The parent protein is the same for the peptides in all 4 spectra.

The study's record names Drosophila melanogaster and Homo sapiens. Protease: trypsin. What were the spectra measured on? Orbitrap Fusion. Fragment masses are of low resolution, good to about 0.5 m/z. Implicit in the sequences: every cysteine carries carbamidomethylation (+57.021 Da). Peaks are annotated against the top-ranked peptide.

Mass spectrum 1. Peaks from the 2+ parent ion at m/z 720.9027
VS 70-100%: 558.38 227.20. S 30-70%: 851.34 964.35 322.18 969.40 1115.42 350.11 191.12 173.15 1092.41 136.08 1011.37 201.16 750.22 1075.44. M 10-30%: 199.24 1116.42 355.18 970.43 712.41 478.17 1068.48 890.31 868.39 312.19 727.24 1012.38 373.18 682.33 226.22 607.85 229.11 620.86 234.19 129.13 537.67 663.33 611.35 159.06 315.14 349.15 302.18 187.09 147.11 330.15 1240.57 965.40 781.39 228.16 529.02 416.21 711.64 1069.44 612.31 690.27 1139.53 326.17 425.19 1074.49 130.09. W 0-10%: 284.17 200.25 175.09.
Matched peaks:
m/z 175.09: y_1+
m/z 425.19: y_3+
m/z 611.35: y_4+
m/z 682.33: y_5+
m/z 781.39: y_6+
m/z 868.39: y_7+
m/z 969.40: y_8+
m/z 1068.48: y_9+
m/z 1139.53: y_10+
m/z 1240.57: y_11+
m/z 620.86: y_11++
m/z 201.16: b_2+
m/z 302.18: b_3+
m/z 373.18: b_4+
m/z 284.17: b_3-H2O+
m/z 355.18: b_4-H2O+
m/z 173.15: a_2+
m/z 711.64: precursor-H2O++
m/z 159.06: immonium W
m/z 970.43: y_8+ isotope
m/z 1069.44: y_9+ isotope
Proposed sequence: TVTAVTSVAWHLR
Confidence: firm

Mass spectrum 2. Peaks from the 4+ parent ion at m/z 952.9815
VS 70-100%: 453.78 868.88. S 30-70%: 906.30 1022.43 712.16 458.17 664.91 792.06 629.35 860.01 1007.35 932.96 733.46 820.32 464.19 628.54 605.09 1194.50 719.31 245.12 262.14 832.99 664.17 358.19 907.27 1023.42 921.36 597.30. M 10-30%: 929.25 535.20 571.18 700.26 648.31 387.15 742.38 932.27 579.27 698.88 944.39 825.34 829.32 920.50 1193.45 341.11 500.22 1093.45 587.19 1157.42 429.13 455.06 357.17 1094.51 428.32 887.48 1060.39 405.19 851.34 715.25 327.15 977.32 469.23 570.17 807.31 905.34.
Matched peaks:
m/z 464.19: y_4+
m/z 535.20: y_5+
m/z 648.31: y_6+
m/z 719.31: y_7+
m/z 820.32: y_8+
m/z 921.36: y_9+
m/z 1022.43: y_10+
m/z 1093.45: y_11+
m/z 1194.50: y_12+
m/z 868.88: y_18++
m/z 932.96: y_20++
m/z 245.12: b_2+
m/z 358.19: b_3+
m/z 429.13: b_4+
m/z 500.22: b_5+
m/z 571.18: b_6+
m/z 700.26: b_7+
m/z 829.32: b_8+
m/z 1157.42: b_11+
m/z 1023.42: y_10+ isotope
Proposed sequence: IMLAAAEEEQAVASSVATTAGAPTAATTTATTTALADTTK
Confidence: firm

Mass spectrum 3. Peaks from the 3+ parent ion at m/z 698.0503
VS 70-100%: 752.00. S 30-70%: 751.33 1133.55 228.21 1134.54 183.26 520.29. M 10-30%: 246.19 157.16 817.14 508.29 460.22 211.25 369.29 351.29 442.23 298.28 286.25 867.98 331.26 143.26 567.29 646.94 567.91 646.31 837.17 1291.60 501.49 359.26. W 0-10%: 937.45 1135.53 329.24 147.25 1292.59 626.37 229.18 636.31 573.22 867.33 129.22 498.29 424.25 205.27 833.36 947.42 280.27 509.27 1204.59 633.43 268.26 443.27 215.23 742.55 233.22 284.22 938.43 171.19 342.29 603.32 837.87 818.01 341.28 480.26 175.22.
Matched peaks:
m/z 147.25: y_1+
m/z 508.29: y_4+
m/z 636.31: y_5+
m/z 937.45: y_8+
m/z 1133.55: y_10+
m/z 567.29: y_10++
m/z 1204.59: y_11+
m/z 1291.60: y_12+
m/z 646.31: y_12++
m/z 751.33: y_14++
m/z 501.49: y_14+++
m/z 817.14: y_15++
m/z 867.33: y_16++
m/z 175.22: b_2+
m/z 246.19: b_3+
m/z 359.26: b_4+
m/z 460.22: b_5+
m/z 480.26: b_10++
m/z 129.22: y_1-H2O+
m/z 742.55: y_14-H2O++
m/z 157.16: b_2-H2O+
m/z 228.21: b_3-H2O+
m/z 341.28: b_4-H2O+
m/z 442.23: b_5-H2O+
m/z 573.22: b_6-H2O+
m/z 331.26: a_4+
m/z 443.27: b_5-H2O+ isotope
m/z 509.27: y_4+ isotope
m/z 938.43: y_8+ isotope
m/z 1134.54: y_10+ isotope
m/z 1292.59: y_12+ isotope
Proposed sequence: SSAITMPISAPVSTLKPTYK
Confidence: firm

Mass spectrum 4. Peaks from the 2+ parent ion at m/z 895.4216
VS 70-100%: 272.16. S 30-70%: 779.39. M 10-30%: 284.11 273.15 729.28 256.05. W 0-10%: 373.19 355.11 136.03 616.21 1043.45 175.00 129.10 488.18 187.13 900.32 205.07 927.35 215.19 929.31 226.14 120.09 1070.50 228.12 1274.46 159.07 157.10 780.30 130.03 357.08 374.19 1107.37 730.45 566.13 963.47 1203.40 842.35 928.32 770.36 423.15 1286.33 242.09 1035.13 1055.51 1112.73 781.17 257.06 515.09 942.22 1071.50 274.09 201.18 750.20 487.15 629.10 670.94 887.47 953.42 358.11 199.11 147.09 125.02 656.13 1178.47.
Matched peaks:
m/z 175.00: y_1+
m/z 272.16: y_2+
m/z 616.21: y_5+
m/z 729.28: y_6+
m/z 842.35: y_7+
m/z 929.31: y_8+
m/z 1203.40: y_10+
m/z 779.39: y_13++
m/z 157.10: y_1-H2O+
m/z 205.07: a_2+
m/z 159.07: immonium W
m/z 730.45: y_6+ isotope
Proposed sequence: TMPWACNSILQTDPR
Confidence: firm

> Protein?
Uncharacterized protein, isoform B (Dmel\CG10600, B7YZX6, Drosophila melanogaster).

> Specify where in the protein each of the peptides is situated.
IMLAAAEEEQAVASSVATTAGAPTAATTTATTTALADTTK (122-161), TMPWACNSILQTDPR (687-701), TVTAVTSVAWHLR (869-881), SSAITMPISAPVSTLKPTYK (1312-1331).

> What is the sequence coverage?
6% (88 of 1406 residues).